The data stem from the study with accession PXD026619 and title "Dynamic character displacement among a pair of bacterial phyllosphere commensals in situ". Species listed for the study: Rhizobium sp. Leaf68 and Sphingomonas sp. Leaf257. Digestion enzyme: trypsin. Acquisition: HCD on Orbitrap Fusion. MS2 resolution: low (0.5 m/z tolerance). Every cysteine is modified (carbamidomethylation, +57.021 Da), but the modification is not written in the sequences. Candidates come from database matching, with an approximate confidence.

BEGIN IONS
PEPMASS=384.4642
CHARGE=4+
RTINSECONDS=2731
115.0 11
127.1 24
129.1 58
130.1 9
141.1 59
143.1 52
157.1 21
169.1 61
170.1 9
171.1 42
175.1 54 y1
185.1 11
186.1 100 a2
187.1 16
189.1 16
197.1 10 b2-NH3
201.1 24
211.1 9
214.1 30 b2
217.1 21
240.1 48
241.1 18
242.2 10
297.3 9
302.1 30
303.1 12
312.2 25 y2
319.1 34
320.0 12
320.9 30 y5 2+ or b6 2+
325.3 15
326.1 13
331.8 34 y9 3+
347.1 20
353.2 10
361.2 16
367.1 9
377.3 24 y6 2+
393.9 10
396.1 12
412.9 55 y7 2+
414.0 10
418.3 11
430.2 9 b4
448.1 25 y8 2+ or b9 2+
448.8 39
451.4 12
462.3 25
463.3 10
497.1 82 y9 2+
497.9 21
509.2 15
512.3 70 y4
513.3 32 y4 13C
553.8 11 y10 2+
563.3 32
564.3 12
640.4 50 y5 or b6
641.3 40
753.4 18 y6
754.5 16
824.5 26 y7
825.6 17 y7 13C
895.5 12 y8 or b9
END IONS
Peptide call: NVTDIPAALKEAHR [high]
Formula: C66H111N21O21 | Calculated mass: 1533.8263 Da | Intensity explained: 43% | Bond coverage: 8 of 13 | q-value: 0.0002 | Protein: Ubiquinone/menaquinone biosynthesis C-methyltransferase UbiE (ubiE, A0ABU5LPD1) | Neutral mass: 1533.828 Da | Residues whose order the peaks leave open: N1-V2, T3-D4, P6-A7, L9-K10, E11-A12